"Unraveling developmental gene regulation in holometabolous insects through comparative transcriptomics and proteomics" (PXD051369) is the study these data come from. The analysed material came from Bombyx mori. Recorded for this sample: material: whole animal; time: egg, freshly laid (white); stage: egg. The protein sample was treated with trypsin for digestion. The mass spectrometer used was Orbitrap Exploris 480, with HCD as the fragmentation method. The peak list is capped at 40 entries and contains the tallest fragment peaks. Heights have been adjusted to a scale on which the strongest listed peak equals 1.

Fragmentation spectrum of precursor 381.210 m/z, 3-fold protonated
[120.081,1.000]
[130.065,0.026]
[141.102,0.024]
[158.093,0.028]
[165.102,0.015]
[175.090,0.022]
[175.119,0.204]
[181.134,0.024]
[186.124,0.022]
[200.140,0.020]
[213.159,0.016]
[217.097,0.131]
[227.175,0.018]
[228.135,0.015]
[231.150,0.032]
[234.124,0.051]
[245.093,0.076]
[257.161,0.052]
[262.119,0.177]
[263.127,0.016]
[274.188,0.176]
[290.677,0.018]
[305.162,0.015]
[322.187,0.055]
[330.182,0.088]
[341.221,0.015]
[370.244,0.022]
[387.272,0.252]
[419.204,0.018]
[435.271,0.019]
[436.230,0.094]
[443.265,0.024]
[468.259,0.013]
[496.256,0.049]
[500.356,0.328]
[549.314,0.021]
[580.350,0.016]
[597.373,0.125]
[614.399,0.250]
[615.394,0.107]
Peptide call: K[+57.0215]YFPLNFR 80% / [+57.0215]-KYFPLNFR 10%
Too few site-determining ions to place the modification firmly.
Observed mass: 1140.608 Da
Ions assigned under the best match:
120.081: F immonium
175.119: y1
262.119: int(NF)
436.230: y3
322.187: y2
234.124: int(NF-CO)
496.256: b3
158.093: y1-NH3
549.314: y4
200.140: int(LN-CO)
419.204: y3-NH3
305.162: y2-NH3
228.135: int(LN)
468.259: a3